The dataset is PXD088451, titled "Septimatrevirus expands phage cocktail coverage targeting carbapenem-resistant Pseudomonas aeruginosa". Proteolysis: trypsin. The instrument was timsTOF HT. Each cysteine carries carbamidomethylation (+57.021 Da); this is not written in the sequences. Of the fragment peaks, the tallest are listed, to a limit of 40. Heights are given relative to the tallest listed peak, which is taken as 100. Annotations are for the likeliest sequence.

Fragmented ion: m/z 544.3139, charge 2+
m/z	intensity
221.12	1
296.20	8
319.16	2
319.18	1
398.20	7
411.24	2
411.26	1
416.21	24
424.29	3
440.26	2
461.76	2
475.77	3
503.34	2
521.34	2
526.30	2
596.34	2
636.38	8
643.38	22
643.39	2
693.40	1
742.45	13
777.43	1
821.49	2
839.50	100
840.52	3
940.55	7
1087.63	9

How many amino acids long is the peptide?
The peptide has 10 residues.

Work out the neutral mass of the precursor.
1086.613 Da, the result of (m/z minus 1.00728) times 2.

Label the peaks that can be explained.
319.16: y3
416.21: y4
643.38: y6
742.45: y7
839.50: y8
940.55: y9
398.20: y4-H2O
526.30: b5-H2O
424.29: internal PVVK
521.34: internal PVVKP
636.38: internal PVVKPN[+0.9840]

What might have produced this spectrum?
FTPVVKPN[+0.9840]GK
Posterior probability: 90%
Alternatives: none found

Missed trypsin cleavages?
None present.

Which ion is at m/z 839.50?
Peak at m/z 839.50, assigned y8: the last 8 residues (PVVKPNGK), charge 1+.